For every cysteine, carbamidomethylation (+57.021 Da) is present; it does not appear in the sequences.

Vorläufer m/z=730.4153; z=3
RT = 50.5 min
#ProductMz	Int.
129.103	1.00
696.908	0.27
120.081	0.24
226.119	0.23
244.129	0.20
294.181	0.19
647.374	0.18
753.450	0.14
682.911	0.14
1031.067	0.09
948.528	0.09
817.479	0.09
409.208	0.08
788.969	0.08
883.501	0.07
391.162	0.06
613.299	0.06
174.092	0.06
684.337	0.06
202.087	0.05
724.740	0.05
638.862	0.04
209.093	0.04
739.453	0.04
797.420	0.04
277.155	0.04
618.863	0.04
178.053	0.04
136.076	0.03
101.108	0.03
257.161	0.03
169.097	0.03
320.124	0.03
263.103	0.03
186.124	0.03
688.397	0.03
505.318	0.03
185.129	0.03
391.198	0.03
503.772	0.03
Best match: KGAGANILRGVAGAGVLAGFDKF
Probability correct: 99%
Formula: C99H161N29O27; Calculated monoisotopic mass: 2188.2117 Da; Error: +5.7 ppm; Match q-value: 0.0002; From protein: ADP/ATP translocase (BOX15_Mlig015634g1, A0A267FYQ0); Position in protein: 275-297; Neutral mass: 2188.224 Da; Order not fixed by the main ion series: G4-A14, K22-F23
Fragment assignments: a1 at 101.108; immonium F at 120.081; b2-NH3 at 169.097; internal-LA at 185.129; b2 at 186.124; internal-DK at 244.129; b3 at 257.161; internal-FD at 263.103; y2-NH3 at 277.155; y2 at 294.181; internal-GFD at 320.124; internal-AGFD at 391.162; y3-H2O at 391.198; y3 at 409.208; y10-H2O²⁺ at 503.772; y5 at 613.299; b14²⁺ at 618.863; b15-NH3²⁺ at 638.862; b15²⁺ at 647.374; y6 at 684.337; b16-NH3²⁺ at 688.397; b16²⁺ at 696.908; precursor-NH3³⁺ at 724.740; b17²⁺ at 753.450; b18²⁺ at 788.969; y7 at 797.420; b19²⁺ at 817.479; b21²⁺ at 948.528; y22²⁺ at 1031.067

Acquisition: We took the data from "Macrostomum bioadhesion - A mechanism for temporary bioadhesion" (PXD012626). Origin (species): Macrostomum lignano. Experimental condition: strain: DV1; material: tail tissue; extract: deglycosylated. enzyme=Lys-N. Note that the data were acquired on Q Exactive with HCD fragmentation.